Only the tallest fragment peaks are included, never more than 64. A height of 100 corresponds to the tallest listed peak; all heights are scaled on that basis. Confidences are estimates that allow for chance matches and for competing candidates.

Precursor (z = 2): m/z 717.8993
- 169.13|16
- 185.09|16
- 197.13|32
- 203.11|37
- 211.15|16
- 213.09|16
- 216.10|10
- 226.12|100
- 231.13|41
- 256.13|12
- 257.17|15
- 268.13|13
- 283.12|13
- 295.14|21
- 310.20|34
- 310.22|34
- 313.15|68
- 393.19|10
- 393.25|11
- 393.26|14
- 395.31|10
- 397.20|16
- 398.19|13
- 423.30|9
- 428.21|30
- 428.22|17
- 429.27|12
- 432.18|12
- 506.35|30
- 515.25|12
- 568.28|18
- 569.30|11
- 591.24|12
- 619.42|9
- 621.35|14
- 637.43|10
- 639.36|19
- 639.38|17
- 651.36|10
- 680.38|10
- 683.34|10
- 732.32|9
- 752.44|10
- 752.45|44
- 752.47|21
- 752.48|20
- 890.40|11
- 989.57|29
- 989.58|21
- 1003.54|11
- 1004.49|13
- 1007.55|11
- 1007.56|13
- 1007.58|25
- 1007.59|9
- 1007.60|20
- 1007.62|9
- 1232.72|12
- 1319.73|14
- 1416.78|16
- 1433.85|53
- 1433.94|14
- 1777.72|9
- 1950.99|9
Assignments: y2 at 203.11, y4 at 428.21, y5 at 515.25, y7 at 683.34, b2 at 211.15, b3 at 310.22, b4 at 423.30, b6 at 637.43, b7 at 752.45, b10 at 1007.58, b12 at 1232.72, b13 at 1319.73, y2-H2O at 185.09, y3-H2O at 313.15, y6-H2O at 568.28, b5-H2O at 506.35, b6-H2O at 619.42, b10-H2O at 989.57, a4 at 395.31, internal PAS at 256.13, internal PVITID at 639.38
Candidate peptides:
* LPVITIDPASPQSP | confident
Mods: none
Elemental formula: C65H107N15O21
Calculated mass: 1433.7766 Da
Mass error: +5.2 ppm
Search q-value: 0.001
Protein: Sodium/hydrogen exchanger 1 (SLC9A1, P19634)
Taxon: Homo sapiens
Neutral mass: 1433.784 Da
Order taken from the database: L1-P2, T5-I6, P8-A9, P11-Q12

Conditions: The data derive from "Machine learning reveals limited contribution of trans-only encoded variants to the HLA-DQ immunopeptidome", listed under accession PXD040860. The material is from Homo sapiens. Conditions of this sample: run type: fraction series; strain: IHW09023; material: HLA-homozygous B lymphoblastoid cells; medium: RPMI with 15% fetal bovine serum and sodium pyruvate; extract: HLA-DQ-bound peptides (SPVL3 antibody affinity eluate); fraction: RP-HPLC fraction 22. The peptides were analyzed without enzymatic digestion. The instrument used was TripleTOF 5600.